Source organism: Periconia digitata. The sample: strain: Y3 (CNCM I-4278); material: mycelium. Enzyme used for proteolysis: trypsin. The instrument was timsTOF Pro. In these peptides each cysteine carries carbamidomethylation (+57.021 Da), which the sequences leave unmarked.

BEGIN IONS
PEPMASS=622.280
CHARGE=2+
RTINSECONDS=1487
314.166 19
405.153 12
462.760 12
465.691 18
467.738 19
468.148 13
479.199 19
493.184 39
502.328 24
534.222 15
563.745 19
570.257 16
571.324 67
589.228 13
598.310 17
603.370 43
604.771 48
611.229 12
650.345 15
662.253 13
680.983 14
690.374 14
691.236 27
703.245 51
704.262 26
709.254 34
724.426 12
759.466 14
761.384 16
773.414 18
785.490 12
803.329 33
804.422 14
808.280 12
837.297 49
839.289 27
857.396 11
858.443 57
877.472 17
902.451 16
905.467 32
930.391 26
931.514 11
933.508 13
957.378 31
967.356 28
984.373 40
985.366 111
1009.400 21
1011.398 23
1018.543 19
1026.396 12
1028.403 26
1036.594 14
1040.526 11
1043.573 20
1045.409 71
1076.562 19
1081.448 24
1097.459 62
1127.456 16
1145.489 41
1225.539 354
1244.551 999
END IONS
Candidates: {"VVDGAVGGEFIK plus an iron(III) ion in place of three protons (+52.911 Da), site not determined": 0.30}
Annotation:
  1045.409 y10
  1097.459 b11
  837.297 b9
  984.373 b10
  930.391 y9
  1028.403 y10-NH3
  314.166 b3
  563.745 y11-H2O²⁺
  465.691 y9²⁺
  598.310 b7
  1127.456 y11-NH3
  589.228 y4